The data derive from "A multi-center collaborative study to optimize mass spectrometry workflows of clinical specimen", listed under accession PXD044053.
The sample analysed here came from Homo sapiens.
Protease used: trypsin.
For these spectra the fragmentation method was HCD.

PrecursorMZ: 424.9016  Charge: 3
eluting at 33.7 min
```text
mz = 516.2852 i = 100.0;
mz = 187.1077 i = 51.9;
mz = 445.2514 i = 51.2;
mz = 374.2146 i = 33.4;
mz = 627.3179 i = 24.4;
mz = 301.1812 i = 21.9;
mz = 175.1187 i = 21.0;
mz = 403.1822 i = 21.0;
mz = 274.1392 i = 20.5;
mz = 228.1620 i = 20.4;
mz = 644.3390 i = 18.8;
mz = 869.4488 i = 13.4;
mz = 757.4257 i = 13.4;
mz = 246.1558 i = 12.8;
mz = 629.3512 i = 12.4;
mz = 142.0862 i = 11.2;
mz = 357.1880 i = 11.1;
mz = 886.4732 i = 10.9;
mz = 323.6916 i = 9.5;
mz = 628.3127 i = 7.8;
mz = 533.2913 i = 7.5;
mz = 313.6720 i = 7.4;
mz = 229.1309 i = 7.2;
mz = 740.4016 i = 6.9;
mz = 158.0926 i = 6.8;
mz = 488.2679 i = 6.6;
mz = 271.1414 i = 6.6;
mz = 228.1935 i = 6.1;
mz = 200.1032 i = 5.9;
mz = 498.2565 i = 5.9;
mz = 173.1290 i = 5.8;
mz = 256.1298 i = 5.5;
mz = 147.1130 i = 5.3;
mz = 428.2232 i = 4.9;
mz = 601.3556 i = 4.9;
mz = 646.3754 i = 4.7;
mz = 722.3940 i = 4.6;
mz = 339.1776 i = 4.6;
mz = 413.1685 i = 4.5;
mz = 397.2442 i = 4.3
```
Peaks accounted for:
- y1 +R, 175.12
- y2 +A, 246.16
- y3 +Q, 374.21
- y4 +A, 445.25
- y5 +A, 516.29
- y7 +LQ, 757.43
- y8 +E, 886.47
- b5, 629.35
- y1-NH3, 158.09
- y2-NH3, 229.13
- y3-NH3, 357.19
- y4-NH3, 428.22
- y6-NH3, 627.32
- y7-NH3, 740.40
- y8-NH3, 869.45
- b4-H2O, 498.26
- a2, 173.13
- a5, 601.36
- int QA, 200.10
- int SK(cm)-H2O, 256.13
- int QAA, 271.14
- int SK(cm), 274.14
- int SK(cm)E, 403.18
Likeliest peptide: LSK(cm)ELQAAQAR
Confidence: 0.70
Other candidates: anything else (confidence 0.30)
Observed mass: 1271.683 Da